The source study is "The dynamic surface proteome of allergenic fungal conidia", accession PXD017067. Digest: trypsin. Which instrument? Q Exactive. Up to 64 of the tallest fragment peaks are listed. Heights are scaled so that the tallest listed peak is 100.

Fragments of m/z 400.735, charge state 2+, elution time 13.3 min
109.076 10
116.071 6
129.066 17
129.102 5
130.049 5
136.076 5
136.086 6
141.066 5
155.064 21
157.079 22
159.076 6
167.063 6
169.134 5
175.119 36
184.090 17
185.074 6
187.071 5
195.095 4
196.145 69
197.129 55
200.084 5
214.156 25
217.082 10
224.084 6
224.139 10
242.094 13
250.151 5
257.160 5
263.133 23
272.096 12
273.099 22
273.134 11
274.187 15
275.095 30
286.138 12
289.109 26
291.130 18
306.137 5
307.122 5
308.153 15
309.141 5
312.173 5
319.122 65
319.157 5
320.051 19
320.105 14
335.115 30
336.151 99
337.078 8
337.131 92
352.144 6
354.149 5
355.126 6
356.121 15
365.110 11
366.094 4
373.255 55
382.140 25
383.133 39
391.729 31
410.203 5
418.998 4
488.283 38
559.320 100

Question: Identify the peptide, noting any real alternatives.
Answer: QIADVVR
Certainty: firm, 99%

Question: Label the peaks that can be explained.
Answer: {"175.119": "y1", "214.156": "a2", "224.139": "b2-H2O", "257.160": "y2-NH3", "274.187": "y2", "286.138": "ADV internal", "373.255": "y3", "391.729": "precursor-H2O^2", "410.203": "b4-H2O", "488.283": "y4", "559.320": "y5"}

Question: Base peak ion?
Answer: m/z: 559.320 | Ion: y5 | Description: the last 5 residues (ADVVR), charge 1+